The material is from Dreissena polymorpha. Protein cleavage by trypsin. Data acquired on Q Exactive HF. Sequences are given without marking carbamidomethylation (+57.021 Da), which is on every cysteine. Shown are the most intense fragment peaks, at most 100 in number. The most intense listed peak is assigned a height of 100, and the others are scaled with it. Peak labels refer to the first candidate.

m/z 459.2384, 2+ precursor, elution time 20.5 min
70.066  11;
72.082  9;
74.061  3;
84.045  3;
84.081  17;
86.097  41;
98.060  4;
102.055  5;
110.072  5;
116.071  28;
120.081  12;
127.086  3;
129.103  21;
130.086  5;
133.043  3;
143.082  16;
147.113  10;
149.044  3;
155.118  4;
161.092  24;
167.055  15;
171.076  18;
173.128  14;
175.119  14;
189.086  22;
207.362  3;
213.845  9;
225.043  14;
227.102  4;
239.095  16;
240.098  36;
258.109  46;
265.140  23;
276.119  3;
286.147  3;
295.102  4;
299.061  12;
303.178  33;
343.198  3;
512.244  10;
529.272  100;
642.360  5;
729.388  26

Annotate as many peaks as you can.
y1 +R 175.119; y2 +Q 303.178; y4 +PE 529.272; y4 2+ 265.140; y5 +I 642.360; y6 +S 729.388; b2 +ST 189.086; b3 +S 276.119; y4-NH3 512.244; b2-H2O 171.076; b3-H2O 258.109; a2 161.092; internal PE 227.102; imm(P) 70.066; imm(T) 74.061; imm(E-H2O) 84.045; imm(L/I) 86.097; imm(E) 102.055

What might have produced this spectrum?
1) STSIPEQR, 0.98

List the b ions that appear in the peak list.
b2 and b3.

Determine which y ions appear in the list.
y1, y2, y4, y5 and y6.

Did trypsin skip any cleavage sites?
No missed sites.